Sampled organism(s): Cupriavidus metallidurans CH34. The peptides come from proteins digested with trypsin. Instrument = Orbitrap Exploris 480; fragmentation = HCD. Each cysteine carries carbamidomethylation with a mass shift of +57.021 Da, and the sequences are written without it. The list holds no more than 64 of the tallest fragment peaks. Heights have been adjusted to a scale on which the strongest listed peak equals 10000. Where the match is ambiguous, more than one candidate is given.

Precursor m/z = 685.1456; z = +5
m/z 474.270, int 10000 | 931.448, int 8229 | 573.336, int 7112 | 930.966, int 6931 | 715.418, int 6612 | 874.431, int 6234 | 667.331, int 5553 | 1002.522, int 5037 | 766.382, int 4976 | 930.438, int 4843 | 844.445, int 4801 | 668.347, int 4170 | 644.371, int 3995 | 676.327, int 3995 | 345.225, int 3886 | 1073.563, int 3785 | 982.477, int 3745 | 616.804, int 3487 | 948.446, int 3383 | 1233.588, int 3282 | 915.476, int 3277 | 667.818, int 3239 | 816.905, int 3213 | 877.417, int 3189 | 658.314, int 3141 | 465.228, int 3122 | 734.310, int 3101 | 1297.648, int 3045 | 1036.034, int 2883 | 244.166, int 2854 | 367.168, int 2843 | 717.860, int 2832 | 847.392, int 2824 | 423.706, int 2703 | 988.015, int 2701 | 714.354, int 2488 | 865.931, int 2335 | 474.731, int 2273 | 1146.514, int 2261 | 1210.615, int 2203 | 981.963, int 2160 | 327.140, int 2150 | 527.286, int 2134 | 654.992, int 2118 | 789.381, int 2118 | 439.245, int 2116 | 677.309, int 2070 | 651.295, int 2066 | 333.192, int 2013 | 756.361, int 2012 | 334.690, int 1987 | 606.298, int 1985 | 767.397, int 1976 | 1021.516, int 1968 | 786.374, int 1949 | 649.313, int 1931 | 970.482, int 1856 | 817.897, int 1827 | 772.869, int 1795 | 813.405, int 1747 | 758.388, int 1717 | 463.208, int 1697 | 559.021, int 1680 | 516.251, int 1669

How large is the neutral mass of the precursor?
The value is 3420.692 Da, the product of (m/z − 1.00728) and 5.

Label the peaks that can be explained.
  345.23 y3 +AVR
  474.27 y4 +E
  573.34 y5 +V
  644.37 y6 +A
  715.42 y7 +A
  844.45 y8 +E
  915.48 y9 +A
  1002.52 y10 +S
  1073.56 y11 +A
  1210.62 y12 +H
  1297.65 y13 +S
  717.86 y14++ +H
  766.38 y15++ +P
  816.91 y16++ +T
  874.43 y17++ +D
  930.97 y18++ +I
  1036.03 y20++ +PI
  676.33 b13++
  734.31 b7-NH3
  367.17 b7-H2O++
  847.39 b8-NH3
  423.71 b8-H2O++
  948.45 b9-NH3
  474.73 b9-NH3++
  1233.59 b12-NH3
  616.80 b12-H2O++
  667.33 b13-H2O++
  667.82 b13-NH3++
  772.87 b15-NH3++

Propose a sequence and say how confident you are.
QVAEEHGLTLGDTPIIDTPHSHASAEAAVEAVR - almost certain, 99%

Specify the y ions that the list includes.
y3, y4, y5, y6, y7, y8, y9, y10, y11, y12, y13, y14, y15, y16, y17, y18 and y20.

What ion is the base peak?
At m/z 474.270: y4, corresponding to the last 4 residues (EAVR), charge 1+.

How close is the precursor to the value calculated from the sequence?
A theoretical m/z of 685.1455 puts the error at +0.2 ppm.